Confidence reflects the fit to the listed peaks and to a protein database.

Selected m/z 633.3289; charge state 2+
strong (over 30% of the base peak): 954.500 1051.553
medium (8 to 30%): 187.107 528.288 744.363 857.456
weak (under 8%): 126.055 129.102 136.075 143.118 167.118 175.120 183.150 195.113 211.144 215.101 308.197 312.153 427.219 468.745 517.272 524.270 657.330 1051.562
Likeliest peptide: DVPPLSEPAGQR
How sure: 0.99
Chemical formula: C54H88N16O19 | Mass error: +1.6 ppm | Matched intensity: 91% | Bond coverage: 6 of 11 | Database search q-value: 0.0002 | Measured neutral mass: 1264.643 Da | Residues whose order the peaks leave open: D1-V2, P4-L5, P8-Q11
Fragment annotation: 167.118 -> PP-CO internal; 175.120 -> y1; 183.150 -> PL-CO internal; 187.107 -> a2; 195.113 -> PP internal; 211.144 -> PL internal; 215.101 -> b2; 308.197 -> PPL internal; 312.153 -> b3; 427.219 -> PLSE internal; 468.745 -> y9-H2O++; 517.272 -> y10-H2O++; 524.270 -> PPLSE internal; 528.288 -> y5; 657.330 -> y6; 744.363 -> y7; 954.500 -> y9; 1051.553 -> y10

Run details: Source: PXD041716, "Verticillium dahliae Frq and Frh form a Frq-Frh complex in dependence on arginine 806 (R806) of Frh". The analysed material came from Verticillium dahliae JR2. Protein digestion was performed with trypsin. Mass spectrometer: Q Exactive HF. Note that fragments of known charge are reported as if singly charged.